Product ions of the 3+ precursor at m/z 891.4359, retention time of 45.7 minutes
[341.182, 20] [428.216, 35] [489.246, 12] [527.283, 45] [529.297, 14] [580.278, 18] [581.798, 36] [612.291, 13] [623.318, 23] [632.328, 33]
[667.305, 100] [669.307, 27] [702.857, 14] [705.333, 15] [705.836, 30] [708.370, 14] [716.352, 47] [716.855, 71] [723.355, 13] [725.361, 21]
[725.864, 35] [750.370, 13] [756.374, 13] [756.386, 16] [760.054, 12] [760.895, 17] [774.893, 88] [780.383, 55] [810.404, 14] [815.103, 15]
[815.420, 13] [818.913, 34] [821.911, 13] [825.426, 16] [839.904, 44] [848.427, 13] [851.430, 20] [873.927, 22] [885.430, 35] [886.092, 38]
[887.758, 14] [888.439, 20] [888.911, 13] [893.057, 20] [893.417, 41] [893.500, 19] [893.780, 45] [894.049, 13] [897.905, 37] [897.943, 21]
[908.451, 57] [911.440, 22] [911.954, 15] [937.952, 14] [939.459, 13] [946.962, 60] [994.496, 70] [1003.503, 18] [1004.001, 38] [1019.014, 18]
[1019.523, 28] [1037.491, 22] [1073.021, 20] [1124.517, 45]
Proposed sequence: GATIHVETGQPATWVSEGAISDFNGK
Conf.: 0.90
Could also be: -
Chemical formula: C117H178N32O40
Theoretical neutral mass: 2671.2878 Da
Error: -0.7 ppm
Matched intensity: 59%
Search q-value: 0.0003
Interpreted peaks: 580.278 -> y5; 667.305 -> y6; 780.383 -> y7; 851.430 -> y8; 908.451 -> y9; 1037.491 -> y10; 1124.517 -> y11; 612.291 -> y12^2; 705.333 -> y13^2; 839.904 -> y16^2; 708.370 -> b7; 994.496 -> b10; 581.798 -> b12^2; 632.328 -> b13^2; 725.361 -> b14^2; 774.893 -> b15^2; 911.440 -> b18^2; 946.962 -> b19^2; 1003.503 -> b20^2; 848.427 -> b9-18; 489.246 -> b10-17^2; 623.318 -> b13-18^2; 716.352 -> b14-18^2; 716.855 -> b14-17^2; 873.927 -> b17-18^2; 937.952 -> b19-18^2; 885.430 -> precursor-18^3; 725.864 -> b14^2+i; 1004.001 -> b20^2+i

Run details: The origin of the sample is Phocaeicola dorei CL02T00C15. Experimental condition: strain: CL02T00C15; medium: SAB+ broth. Digested with trypsin. Instrument for these spectra: timsTOF Pro.